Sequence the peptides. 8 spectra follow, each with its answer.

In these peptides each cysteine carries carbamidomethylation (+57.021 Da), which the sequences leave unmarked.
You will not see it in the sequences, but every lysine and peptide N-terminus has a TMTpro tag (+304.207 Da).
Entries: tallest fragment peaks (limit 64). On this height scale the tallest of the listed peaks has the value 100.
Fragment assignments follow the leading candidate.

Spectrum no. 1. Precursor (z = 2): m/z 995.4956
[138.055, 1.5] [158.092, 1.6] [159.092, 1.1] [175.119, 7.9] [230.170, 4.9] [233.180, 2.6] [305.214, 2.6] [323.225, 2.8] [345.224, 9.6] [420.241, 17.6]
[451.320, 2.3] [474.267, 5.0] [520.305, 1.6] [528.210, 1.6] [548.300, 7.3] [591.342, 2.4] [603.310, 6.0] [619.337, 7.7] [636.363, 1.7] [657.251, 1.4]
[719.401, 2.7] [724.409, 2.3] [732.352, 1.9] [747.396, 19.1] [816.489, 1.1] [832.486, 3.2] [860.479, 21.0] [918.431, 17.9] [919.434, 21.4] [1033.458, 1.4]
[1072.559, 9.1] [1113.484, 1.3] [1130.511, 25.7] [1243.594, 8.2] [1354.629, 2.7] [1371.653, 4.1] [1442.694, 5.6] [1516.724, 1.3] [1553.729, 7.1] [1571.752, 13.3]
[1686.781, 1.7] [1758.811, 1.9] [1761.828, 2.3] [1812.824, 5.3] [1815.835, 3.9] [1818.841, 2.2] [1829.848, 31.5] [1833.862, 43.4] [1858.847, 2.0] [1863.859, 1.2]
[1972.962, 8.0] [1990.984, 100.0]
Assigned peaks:
175.119,y1+ +R
345.224,y3+ +GL
474.267,y4+ +E
603.310,y5+ +E
732.352,y6+ +E
918.431,y7+ +W
1033.458,y8+ +D
1130.511,y9+ +P
1243.594,y10+ +L
1371.653,y11+ +Q
1442.694,y12+ +A
420.241,b1+ +D
548.300,b2+ +Q
619.337,b3+ +A
747.396,b4+ +Q
860.479,b5+ +L
1072.559,b7+ +PD
1516.724,b10+ +WEE
158.092,y1-NH3+
1113.484,y9-NH3+
1354.629,y11-NH3+
1553.729,y13-NH3+
520.305,a2+
591.342,a3+
719.401,a4+
832.486,a5+
528.210,int PDWE
657.251,int PDWEE
159.092,immonium W
305.214,whole tag
Interpretation: DQAQLPDWEEEGLR
Conf.: 99%
Cleavages seen: 12 of 13; Residues whose order the peaks leave open: G12-L13

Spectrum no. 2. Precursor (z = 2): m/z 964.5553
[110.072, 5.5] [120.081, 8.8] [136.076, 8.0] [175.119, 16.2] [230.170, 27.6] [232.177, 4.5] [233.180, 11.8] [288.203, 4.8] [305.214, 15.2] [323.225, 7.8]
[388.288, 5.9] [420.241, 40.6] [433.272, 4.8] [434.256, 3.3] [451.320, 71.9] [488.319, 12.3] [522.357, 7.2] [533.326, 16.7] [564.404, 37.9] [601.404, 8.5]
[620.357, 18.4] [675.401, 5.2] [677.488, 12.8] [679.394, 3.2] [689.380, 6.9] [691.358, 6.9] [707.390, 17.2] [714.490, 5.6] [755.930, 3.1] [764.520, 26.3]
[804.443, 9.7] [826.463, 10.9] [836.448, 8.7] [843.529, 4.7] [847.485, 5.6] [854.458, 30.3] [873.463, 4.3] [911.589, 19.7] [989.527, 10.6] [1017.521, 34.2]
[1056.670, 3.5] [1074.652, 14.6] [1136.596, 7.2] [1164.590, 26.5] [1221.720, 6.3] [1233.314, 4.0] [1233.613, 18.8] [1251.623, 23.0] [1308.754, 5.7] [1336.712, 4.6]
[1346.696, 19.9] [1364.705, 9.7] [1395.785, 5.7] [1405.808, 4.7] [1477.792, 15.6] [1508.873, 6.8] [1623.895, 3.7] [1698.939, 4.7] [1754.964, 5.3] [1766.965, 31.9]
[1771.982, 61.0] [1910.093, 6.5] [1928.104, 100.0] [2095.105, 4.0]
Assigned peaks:
451.320,y1+ +K
564.404,y2+ +I
677.488,y3+ +I
764.520,y4+ +S
911.589,y5+ +F
1074.652,y6+ +Y
1221.720,y7+ +F
1308.754,y8+ +S
1395.785,y9+ +S
1508.873,y10+ +L
420.241,b1+ +D
533.326,b2+ +L
620.357,b3+ +S
707.390,b4+ +S
854.458,b5+ +F
1017.521,b6+ +Y
1164.590,b7+ +F
1251.623,b8+ +S
1364.705,b9+ +I
1477.792,b10+ +I
689.380,b4-H2O+
836.448,b5-H2O+
1233.613,b8-H2O+
1346.696,b9-H2O+
679.394,a4+
826.463,a5+
989.527,a6+
1136.596,a7+
1336.712,a9+
1928.104,precursor+
120.081,immonium F
136.076,immonium Y
305.214,whole tag
Interpretation: DLSSFYFSIIK
Conf.: 99%
Cleavages seen: 10 of 10; Residues whose order the peaks leave open: none

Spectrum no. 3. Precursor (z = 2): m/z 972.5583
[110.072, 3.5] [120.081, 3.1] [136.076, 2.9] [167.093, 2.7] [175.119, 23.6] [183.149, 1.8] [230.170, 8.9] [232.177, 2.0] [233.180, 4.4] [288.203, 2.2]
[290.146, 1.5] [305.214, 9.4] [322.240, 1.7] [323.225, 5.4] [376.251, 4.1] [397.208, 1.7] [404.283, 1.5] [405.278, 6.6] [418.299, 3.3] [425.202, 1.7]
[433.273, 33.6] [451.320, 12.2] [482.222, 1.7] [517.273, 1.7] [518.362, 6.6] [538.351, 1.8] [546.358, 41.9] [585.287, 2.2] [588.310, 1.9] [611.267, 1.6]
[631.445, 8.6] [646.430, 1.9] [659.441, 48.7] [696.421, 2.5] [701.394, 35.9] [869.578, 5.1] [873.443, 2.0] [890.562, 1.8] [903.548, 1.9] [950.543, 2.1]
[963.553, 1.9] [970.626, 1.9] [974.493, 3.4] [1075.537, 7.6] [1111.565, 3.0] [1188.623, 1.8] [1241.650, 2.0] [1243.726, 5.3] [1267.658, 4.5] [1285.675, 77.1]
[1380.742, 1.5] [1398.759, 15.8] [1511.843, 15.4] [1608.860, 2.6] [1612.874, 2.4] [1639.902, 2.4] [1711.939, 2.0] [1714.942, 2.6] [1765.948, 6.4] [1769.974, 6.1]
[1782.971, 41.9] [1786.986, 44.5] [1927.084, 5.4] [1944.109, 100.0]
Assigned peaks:
175.119,y1+ +R
290.146,y2+ +D
517.273,y4+ +NL
588.310,y5+ +A
701.394,y6+ +L
873.443,y8+ +GD
974.493,y9+ +T
1075.537,y10+ +T
1188.623,y11+ +I
1285.675,y12+ +P
1398.759,y13+ +L
1511.843,y14+ +L
433.273,b1+ +Q
546.358,b2+ +L
659.441,b3+ +L
869.578,b5+ +PI
970.626,b6+ +T
1243.726,b9+ +TGD
1267.658,y12-H2O+
1380.742,y13-H2O+
405.278,a1+
518.362,a2+
631.445,a3+
963.553,precursor-H2O++
1944.109,precursor+
585.287,int PITTGD
305.214,whole tag
Interpretation: QLLPITTGDLANLDR
Conf.: 99%
Cleavages seen: 12 of 14; Residues whose order the peaks leave open: G8-D9, N12-L13

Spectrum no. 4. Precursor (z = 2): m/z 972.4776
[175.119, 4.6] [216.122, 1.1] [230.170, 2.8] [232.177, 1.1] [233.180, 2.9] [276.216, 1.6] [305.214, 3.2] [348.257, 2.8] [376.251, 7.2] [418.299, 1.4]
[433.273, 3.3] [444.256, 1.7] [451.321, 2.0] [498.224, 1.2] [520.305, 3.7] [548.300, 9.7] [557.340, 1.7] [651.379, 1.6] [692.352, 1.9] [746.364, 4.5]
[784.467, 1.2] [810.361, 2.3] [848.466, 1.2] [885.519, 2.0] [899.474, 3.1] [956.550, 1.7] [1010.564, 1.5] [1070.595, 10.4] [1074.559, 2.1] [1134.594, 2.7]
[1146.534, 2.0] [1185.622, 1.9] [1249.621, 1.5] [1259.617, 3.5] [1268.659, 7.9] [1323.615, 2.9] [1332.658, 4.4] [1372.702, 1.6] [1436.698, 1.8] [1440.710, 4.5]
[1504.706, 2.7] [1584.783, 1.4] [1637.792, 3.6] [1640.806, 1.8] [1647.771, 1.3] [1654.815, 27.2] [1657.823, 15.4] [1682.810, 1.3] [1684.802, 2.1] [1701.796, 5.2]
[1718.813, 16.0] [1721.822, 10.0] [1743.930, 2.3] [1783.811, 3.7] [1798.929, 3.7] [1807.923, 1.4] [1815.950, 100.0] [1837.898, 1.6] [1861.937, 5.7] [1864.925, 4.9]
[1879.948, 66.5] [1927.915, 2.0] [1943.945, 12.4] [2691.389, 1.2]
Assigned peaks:
175.119,y1+ +R
848.466,y7+
1134.594,y10+ +NAT
1249.621,y11+ +D
376.251,b1+ +A
433.273,b2+ +G
548.300,b3+ +D
810.361,b5+ +M(+15.99)D
1323.615,b10+
1436.698,b11+ +L
444.256,y4-CH4SO+
557.340,y5-CH4SO+
784.467,y7-CH4SO+
885.519,y8-CH4SO+
956.550,y9-CH4SO+
1070.595,y10-CH4SO+
1185.622,y11-CH4SO+
1332.658,y12-CH4SO+
1504.706,y14-CH4SO+
746.364,b5-CH4SO+
1146.534,b9-CH4SO+
1259.617,b10-CH4SO+
1372.702,b11-CH4SO+
348.257,a1+
520.305,a3+
1943.945,precursor+
305.214,whole tag
Interpretation: AGDM(+15.99)DNATNILSVM(+15.99)R
Conf.: 90%
Cleavages seen: 9 of 14; Residues whose order the peaks leave open: N6-T8, N9-I10, S12-M14

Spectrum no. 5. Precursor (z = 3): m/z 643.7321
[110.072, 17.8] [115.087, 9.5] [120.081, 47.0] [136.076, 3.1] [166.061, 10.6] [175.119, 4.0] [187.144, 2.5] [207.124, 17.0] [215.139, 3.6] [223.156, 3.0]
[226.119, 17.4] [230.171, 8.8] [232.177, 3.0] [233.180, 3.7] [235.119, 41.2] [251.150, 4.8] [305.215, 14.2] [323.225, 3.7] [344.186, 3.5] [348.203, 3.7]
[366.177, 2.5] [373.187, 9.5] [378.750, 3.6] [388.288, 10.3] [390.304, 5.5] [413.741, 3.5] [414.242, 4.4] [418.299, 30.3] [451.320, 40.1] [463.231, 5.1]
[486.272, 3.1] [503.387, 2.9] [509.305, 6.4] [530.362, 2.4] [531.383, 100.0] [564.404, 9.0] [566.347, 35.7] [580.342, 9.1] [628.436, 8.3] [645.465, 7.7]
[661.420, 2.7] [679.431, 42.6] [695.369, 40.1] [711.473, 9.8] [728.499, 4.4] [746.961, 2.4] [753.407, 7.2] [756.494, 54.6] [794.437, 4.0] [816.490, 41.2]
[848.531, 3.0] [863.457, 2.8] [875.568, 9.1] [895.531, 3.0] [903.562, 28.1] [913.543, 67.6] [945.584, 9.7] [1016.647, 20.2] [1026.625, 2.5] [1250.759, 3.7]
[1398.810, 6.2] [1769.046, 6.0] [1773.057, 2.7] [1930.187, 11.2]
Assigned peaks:
451.320,y1+ +K
566.347,y2+ +D
679.431,y3+ +L
816.490,y4+ +H
913.543,y5+ +P
1026.625,y6+ +L
1398.810,y9+ +PQF
418.299,b1+ +L
531.383,b2+ +L
628.436,b3+ +P
756.494,b4+ +Q
903.562,b5+ +F
1016.647,b6+ +L
1250.759,b8+ +PH
661.420,y3-H2O+
895.531,y5-H2O+
390.304,a1+
503.387,a2+
728.499,a4+
875.568,a5+
207.124,int PH-CO
223.156,int HL-CO
226.119,int PQ
235.119,int PH
251.150,int HL
348.203,int LPH
366.177,int HLD
373.187,int PQF
463.231,int PHLD
486.272,int LPQF
110.072,immonium H
120.081,immonium F
305.215,whole tag
Interpretation: LLPQFLPHLDK
Conf.: 99%
Cleavages seen: 10 of 10; Residues whose order the peaks leave open: none

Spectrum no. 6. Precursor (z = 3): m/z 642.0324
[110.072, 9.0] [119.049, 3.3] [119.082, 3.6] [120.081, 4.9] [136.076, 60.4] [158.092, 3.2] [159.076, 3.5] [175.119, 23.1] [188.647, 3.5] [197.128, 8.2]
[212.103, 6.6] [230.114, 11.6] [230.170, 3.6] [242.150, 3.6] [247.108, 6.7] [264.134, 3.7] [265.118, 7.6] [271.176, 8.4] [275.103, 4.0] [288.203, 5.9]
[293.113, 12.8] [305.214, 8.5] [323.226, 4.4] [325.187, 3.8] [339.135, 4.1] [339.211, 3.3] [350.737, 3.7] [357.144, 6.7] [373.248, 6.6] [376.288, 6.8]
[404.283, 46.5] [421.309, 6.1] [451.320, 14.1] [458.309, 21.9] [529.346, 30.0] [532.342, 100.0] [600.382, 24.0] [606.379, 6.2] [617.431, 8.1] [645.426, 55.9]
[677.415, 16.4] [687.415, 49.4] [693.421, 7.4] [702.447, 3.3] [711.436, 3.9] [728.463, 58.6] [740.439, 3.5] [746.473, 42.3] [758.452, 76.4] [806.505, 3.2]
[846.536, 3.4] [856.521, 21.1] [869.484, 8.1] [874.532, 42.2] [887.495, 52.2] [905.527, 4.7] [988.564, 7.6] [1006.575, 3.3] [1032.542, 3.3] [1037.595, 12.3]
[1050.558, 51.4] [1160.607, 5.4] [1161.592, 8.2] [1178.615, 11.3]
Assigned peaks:
175.119,y1+ +R
288.203,y2+ +I
458.309,y4+ +GL
529.346,y5+ +A
600.382,y6+ +A
687.415,y7+ +S
758.452,y8+ +A
887.495,y9+ +E
1050.558,y10+ +Y
1178.615,y11+ +Q
404.283,b1+ +V
532.342,b2+ +Q
645.426,b3+ +L
746.473,b4+ +T
874.532,b5+ +Q
1037.595,b6+ +Y
158.092,y1-NH3+
271.176,y2-NH3+
740.439,y8-H2O+
869.484,y9-H2O+
1032.542,y10-H2O+
1160.607,y11-H2O+
1161.592,y11-NH3+
728.463,b4-H2O+
856.521,b5-H2O+
376.288,a1+
617.431,a3+
846.536,a5+
159.076,int AS
212.103,int TQ-H2O
230.114,int TQ
242.150,int QL
265.118,int YE-CO
275.103,int YE-H2O
293.113,int YE
136.076,immonium Y
305.214,whole tag
Interpretation: VQLTQYEASAAGLIR
Conf.: 99%
Cleavages seen: 13 of 14; Residues whose order the peaks leave open: G12-L13

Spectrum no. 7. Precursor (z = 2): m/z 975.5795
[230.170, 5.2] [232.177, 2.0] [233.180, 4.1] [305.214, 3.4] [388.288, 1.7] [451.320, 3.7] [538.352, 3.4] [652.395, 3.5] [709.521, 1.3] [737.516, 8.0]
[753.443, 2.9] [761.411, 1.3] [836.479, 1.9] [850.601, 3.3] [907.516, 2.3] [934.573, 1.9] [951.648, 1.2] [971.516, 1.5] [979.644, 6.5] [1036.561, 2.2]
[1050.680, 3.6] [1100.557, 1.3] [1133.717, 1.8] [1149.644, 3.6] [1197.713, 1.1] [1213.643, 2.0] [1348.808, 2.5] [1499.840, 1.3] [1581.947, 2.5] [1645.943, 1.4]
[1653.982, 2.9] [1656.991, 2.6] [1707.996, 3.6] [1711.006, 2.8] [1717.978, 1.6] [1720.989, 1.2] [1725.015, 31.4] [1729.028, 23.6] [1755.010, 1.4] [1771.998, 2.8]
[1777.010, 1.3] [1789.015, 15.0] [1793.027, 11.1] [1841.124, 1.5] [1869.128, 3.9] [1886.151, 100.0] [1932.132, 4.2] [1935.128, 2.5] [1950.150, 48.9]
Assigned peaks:
451.320,y1+ +K
538.352,y2+ +S
652.395,y3+ +N
753.443,y4+ +T
971.516,y6+ +AM(+15.99)
1100.557,y7+ +E
1213.643,y8+ +L
737.516,b1+ +K
850.601,b2+ +L
979.644,b3+ +E
1050.680,b4+ +A
1197.713,b5+ +M(+15.99)
1499.840,b8+ +TNS
836.479,y5-CH4SO+
907.516,y6-CH4SO+
1036.561,y7-CH4SO+
1149.644,y8-CH4SO+
1133.717,b5-CH4SO+
1348.808,b7-CH4SO+
709.521,a1+
951.648,a3+
1950.150,precursor+
305.214,whole tag
Interpretation: KLEAM(+15.99)TNSK
Conf.: 90%
Cleavages seen: 8 of 8; Residues whose order the peaks leave open: none

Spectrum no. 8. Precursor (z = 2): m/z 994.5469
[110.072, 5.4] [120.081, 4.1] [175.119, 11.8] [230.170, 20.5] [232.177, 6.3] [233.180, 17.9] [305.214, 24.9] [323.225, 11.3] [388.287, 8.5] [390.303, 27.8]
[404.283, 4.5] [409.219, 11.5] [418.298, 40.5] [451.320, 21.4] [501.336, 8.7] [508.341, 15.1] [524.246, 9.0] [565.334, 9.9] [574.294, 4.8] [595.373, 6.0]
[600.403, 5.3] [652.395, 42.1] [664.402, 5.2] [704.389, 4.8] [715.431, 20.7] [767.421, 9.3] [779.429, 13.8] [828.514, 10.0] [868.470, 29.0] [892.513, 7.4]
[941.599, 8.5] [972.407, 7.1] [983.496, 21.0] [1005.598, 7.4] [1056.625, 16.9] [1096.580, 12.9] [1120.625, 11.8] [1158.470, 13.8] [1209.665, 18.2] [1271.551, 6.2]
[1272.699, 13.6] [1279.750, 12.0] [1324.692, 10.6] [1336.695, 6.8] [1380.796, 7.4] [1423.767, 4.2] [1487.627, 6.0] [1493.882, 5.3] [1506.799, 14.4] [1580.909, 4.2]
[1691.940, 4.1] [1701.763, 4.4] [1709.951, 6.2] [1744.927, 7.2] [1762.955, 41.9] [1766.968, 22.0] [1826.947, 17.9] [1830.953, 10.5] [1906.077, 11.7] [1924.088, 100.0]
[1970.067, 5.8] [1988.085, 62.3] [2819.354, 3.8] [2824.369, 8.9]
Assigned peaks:
451.320,y1+ +K
508.341,y2+ +G
595.373,y3+ +S
652.395,y4+ +G
767.421,y5+ +D
868.470,y6+ +T
983.496,y7+ +D
1096.580,y8+ +L
1209.665,y9+ +L
1324.692,y10+ +D
1423.767,y11+ +V
418.298,b1+ +I
565.334,b2+ +M(+15.99)
664.402,b3+ +V
779.429,b4+ +D
892.513,b5+ +L
1005.598,b6+ +L
1120.625,b7+ +D
1336.695,b9+ +TD
1506.799,y12-CH4SO+
501.336,b2-CH4SO+
600.403,b3-CH4SO+
715.431,b4-CH4SO+
828.514,b5-CH4SO+
941.599,b6-CH4SO+
1056.625,b7-CH4SO+
1272.699,b9-CH4SO+
390.303,a1+
1988.085,precursor+
305.214,whole tag
Interpretation: IM(+15.99)VDLLDTDGSGK
Conf.: 99%
Cleavages seen: 12 of 12; Residues whose order the peaks leave open: none

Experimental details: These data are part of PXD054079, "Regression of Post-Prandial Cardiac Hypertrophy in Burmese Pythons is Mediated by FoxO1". The analysed material came from Python bivittatus. Cleaved with trypsin. These spectra were measured on Q Exactive HF-X. Peaks come from MaxQuant's processed lists, in which most multiply charged fragments are given as 1+.